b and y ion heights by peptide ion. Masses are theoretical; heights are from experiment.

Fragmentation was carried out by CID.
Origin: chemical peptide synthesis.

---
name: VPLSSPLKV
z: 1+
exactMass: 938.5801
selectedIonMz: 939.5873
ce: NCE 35
ions:
  - [310.213, 2, "b(3)"]
  - [397.245, 3, "b(4)"]
  - [456.318, 53, "y(4)"]
  - [484.277, 14, "b(5)"]
  - [543.350, 14, "y(5)"]
  - [581.329, 2, "b(6)"]
  - [630.382, 37, "y(6)"]
  - [694.413, 24, "b(7)"]
  - [743.466, 12, "y(7)"]
  - [822.508, 100, "b(8)"]
  - [840.519, 52, "y(8)"]

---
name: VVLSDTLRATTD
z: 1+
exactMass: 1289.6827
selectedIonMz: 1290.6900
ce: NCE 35
ions:
  - [399.260, 2, "b(4)"]
  - [514.287, 1, "b(5)"]
  - [563.278, 3, "y(5)"]
  - [615.335, 4, "b(6)"]
  - [676.362, 4, "y(6)"]
  - [728.419, 3, "b(7)"]
  - [777.410, 100, "y(7)"]
  - [884.520, 24, "b(8)"]
  - [892.437, 6, "y(8)"]
  - [955.557, 8, "b(9)"]
  - [979.469, 8, "y(9)"]
  - [1056.605, 8, "b(10)"]
  - [1092.553, 5, "y(10)"]
  - [1157.652, 58, "b(11)"]
  - [1191.622, 1, "y(11)"]

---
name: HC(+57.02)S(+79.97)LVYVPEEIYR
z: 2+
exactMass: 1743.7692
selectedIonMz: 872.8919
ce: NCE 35
ions:
  - [298.097, 11, "b(2)"]
  - [338.182, 2, "y(2)"]
  - [451.266, 3, "y(3)"]
  - [465.095, 1, "b(3)"]
  - [578.179, 2, "b(4)"]
  - [580.309, 7, "y(4)"]
  - [677.248, 25, "b(5)"]
  - [704.304, 1, "b(11)^2"]
  - [709.352, 1, "y(5)"]
  - [804.362, 1, "y(12)^2"]
  - [806.404, 100, "y(6)"]
  - [840.311, 19, "b(6)"]
  - [905.473, 26, "y(7)"]
  - [939.379, 43, "b(7)"]
  - [1068.536, 54, "y(8)"]
  - [1165.475, 2, "b(9)"]
  - [1167.604, 17, "y(9)"]
  - [1280.688, 13, "y(10)"]
  - [1294.517, 1, "b(10)"]
  - [1407.601, 1, "b(11)"]
  - [1447.687, 5, "y(11)"]

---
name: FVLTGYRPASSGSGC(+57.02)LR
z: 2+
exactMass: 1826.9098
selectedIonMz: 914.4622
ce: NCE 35
ions:
  - [360.228, 4, "b(3)"]
  - [461.276, 6, "b(4)"]
  - [505.255, 3, "y(4)"]
  - [574.285, 6, "y(11)^2"]
  - [590.311, 1, "b(11)^2"]
  - [592.287, 4, "y(5)"]
  - [649.309, 8, "y(6)"]
  - [655.817, 5, "y(12)^2"]
  - [662.338, 1, "b(13)^2"]
  - [681.361, 3, "b(6)"]
  - [684.328, 5, "y(13)^2"]
  - [734.852, 4, "y(14)^2"]
  - [736.341, 10, "y(7)"]
  - [770.864, 11, "b(15)^2"]
  - [791.394, 4, "y(15)^2"]
  - [823.373, 9, "y(8)"]
  - [827.406, 3, "b(16)^2"]
  - [837.462, 35, "b(7)"]
  - [840.928, 3, "y(16)^2"]
  - [894.410, 3, "y(9)"]
  - [991.463, 100, "y(10)"]
  - [1005.552, 5, "b(9)"]
  - [1092.584, 6, "b(10)"]
  - [1147.564, 1, "y(11)"]
  - [1179.616, 5, "b(11)"]
  - [1236.637, 3, "b(12)"]
  - [1323.669, 4, "b(13)"]
  - [1380.691, 6, "b(14)"]
  - [1540.721, 5, "b(15)"]
  - [1653.805, 11, "b(16)"]

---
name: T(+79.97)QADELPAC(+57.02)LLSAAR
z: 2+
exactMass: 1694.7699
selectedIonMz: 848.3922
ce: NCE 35
ions:
  - [310.080, 2, "b(2)"]
  - [317.193, 3, "y(3)"]
  - [381.117, 2, "b(3)"]
  - [404.225, 18, "y(4)"]
  - [431.234, 2, "y(8)^2"]
  - [479.761, 3, "y(9)^2"]
  - [496.144, 2, "b(4)"]
  - [517.309, 6, "y(5)"]
  - [536.303, 5, "y(10)^2"]
  - [600.824, 3, "y(11)^2"]
  - [625.187, 8, "b(5)"]
  - [630.393, 9, "y(6)"]
  - [658.337, 3, "y(12)^2"]
  - [693.856, 4, "y(13)^2"]
  - [738.271, 12, "b(6)"]
  - [757.885, 6, "y(14)^2"]
  - [790.424, 63, "y(7)"]
  - [835.323, 2, "b(7)"]
  - [861.461, 4, "y(8)"]
  - [906.360, 2, "b(8)"]
  - [958.514, 100, "y(9)"]
  - [1066.391, 3, "b(9)"]
  - [1071.598, 28, "y(10)"]
  - [1179.475, 2, "b(10)"]
  - [1200.641, 7, "y(11)"]
  - [1292.559, 2, "b(11)"]
  - [1315.667, 5, "y(12)"]
  - [1379.591, 1, "b(12)"]
  - [1386.705, 7, "y(13)"]
  - [1450.628, 1, "b(13)"]
  - [1521.666, 2, "b(14)"]

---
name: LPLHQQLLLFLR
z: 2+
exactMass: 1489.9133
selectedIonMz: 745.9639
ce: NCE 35
ions:
  - [288.203, 4, "y(2)"]
  - [324.228, 2, "b(3)"]
  - [435.271, 22, "y(3)"]
  - [461.287, 10, "b(4)"]
  - [472.290, 2, "b(8)^2"]
  - [515.824, 2, "y(8)^2"]
  - [528.832, 2, "b(9)^2"]
  - [548.355, 23, "y(4)"]
  - [584.353, 83, "y(9)^2"]
  - [589.346, 14, "b(5)"]
  - [602.366, 5, "b(10)^2"]
  - [640.896, 21, "y(10)^2"]
  - [658.908, 3, "b(11)^2"]
  - [661.440, 20, "y(5)"]
  - [689.422, 100, "y(11)^2"]
  - [717.404, 46, "b(6)"]
  - [774.524, 17, "y(6)"]
  - [830.488, 13, "b(7)"]
  - [902.582, 48, "y(7)"]
  - [943.572, 16, "b(8)"]
  - [1030.641, 73, "y(8)"]
  - [1056.656, 14, "b(9)"]
  - [1167.700, 29, "y(9)"]
  - [1203.725, 9, "b(10)"]
  - [1280.784, 18, "y(10)"]
  - [1316.809, 8, "b(11)"]